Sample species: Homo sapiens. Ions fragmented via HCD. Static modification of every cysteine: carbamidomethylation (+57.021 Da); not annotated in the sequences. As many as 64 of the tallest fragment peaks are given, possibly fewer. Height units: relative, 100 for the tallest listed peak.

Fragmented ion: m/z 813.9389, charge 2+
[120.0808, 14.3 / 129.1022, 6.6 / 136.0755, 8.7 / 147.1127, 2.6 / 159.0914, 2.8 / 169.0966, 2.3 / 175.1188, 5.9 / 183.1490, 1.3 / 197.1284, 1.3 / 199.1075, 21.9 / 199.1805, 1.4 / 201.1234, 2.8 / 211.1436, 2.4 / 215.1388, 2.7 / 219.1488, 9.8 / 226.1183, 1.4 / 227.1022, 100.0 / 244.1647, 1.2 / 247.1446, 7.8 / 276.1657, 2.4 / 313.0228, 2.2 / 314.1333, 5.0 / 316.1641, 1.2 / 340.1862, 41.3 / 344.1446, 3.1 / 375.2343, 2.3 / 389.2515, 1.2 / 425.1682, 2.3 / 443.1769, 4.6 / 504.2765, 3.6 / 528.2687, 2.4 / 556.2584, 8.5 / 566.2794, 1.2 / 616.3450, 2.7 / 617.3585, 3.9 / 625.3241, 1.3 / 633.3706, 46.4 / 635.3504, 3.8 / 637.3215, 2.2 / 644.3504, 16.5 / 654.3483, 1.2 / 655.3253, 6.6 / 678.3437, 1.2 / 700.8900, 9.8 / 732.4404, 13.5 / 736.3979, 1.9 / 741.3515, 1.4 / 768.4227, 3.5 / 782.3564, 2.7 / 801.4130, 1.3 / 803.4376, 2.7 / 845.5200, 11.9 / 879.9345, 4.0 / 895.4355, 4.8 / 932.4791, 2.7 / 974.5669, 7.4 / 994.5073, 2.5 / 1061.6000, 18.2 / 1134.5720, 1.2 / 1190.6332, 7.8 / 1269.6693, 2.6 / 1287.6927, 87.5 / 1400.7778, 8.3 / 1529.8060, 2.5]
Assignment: PELPESELVPFLTR
Probability correct: 0.99
Modifications: none
Chemical formula: C75H119N17O23
Calculated monoisotopic mass: 1625.8665 Da
Share of listed intensity explained: 83%
Bond coverage: 12 of 13
Protein: Arf-GAP with dual PH domain-containing protein 2 (ADAP2, Q9NPF8)
Location: 241-254
Taxon: Homo sapiens
Observed mass: 1625.863 Da
Residues whose order the peaks leave open: P10-F11
Peak assignments:
imm(F): 120.0808
y1: 175.1188
int. LP-CO: 183.1490
int. VP: 197.1284
a2: 199.1075
int. LP: 211.1436
int. LT: 215.1388
b2: 227.1022
y2: 276.1657
int. PES: 314.1333
b3: 340.1862
y3: 389.2515
int. PESE: 443.1769
int. PESEL: 556.2584
b5: 566.2794
y5-NH3: 616.3450
y5: 633.3706
y11-H2O²⁺: 635.3504
y11²⁺: 644.3504
int. PESELV: 655.3253
y12²⁺: 700.8900
y6: 732.4404
b7: 782.3564
y7: 845.5200
b8: 895.4355
y8: 974.5669
b9: 994.5073
y9: 1061.6000
y10: 1190.6332
y11-H2O: 1269.6693
y11: 1287.6927
y12: 1400.7778
y13: 1529.8060